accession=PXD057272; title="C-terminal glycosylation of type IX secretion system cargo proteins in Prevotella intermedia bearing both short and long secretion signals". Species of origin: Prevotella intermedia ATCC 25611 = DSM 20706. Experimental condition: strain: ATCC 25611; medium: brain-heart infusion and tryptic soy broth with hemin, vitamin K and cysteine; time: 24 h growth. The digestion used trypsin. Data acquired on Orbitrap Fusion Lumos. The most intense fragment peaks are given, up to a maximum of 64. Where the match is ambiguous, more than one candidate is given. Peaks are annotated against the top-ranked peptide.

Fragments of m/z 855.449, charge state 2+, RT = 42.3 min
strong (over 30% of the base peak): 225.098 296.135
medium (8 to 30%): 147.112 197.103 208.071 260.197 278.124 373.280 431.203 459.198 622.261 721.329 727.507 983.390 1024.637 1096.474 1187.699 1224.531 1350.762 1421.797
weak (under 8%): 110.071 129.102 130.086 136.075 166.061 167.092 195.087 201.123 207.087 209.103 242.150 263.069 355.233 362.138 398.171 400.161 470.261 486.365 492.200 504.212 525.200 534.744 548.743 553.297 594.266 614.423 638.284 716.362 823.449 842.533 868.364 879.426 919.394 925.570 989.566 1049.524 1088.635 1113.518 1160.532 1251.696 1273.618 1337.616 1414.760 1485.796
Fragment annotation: 147.112 [y1], 260.197 [y2], 373.280 [y3], 486.365 [y4], 614.423 [y5], 727.507 [y6], 842.533 [y7], 989.566 [y8], 1088.635 [y9], 1251.696 [y10], 1414.760 [y11], 1485.796 [y12], 225.098 [b2], 296.135 [b3], 459.198 [b4], 622.261 [b5], 721.329 [b6], 868.364 [b7], 983.390 [b8], 492.200 [b8²⁺], 1096.474 [b9], 548.743 [b9²⁺], 1224.531 [b10], 1337.616 [b11], 129.102 [y1-H2O], 130.086 [y1-NH3], 925.570 [y8-CH4SO], 1024.637 [y9-CH4SO], 1187.699 [y10-CH4SO], 1350.762 [y11-CH4SO], 1421.797 [y12-CH4SO], 207.087 [b2-H2O], 278.124 [b3-H2O], 919.394 [b8-CH4SO], 1160.532 [b10-CH4SO], 1273.618 [b11-CH4SO], 197.103 [a2], 431.203 [a4], 594.266 [a5], 823.449 [precursor-CH4SO²⁺], 209.103 [internal HA], 242.150 [internal IQ], 263.069 [internal M(+15.99)D], 355.233 [internal IQL], 362.138 [internal VM(+15.99)D], 398.171 [internal AYY], 470.261 [internal DIQL], 504.212 [internal M(+15.99)DIQ], 525.200 [internal YVM(+15.99)D], 110.071 [Imm-H], 136.075 [Imm-Y]
First choice: SHAYYVM(+15.99)DIQLIIK
Conf.: near certain, 99%
Mods: oxidation on M7; Molecular formula: C79H124N18O22S; Calculated monoisotopic mass: 1708.8858 Da; Explained intensity: 90%; Precursor neutral mass: 1708.883 Da; Order not fixed by the main ion series: S1-H2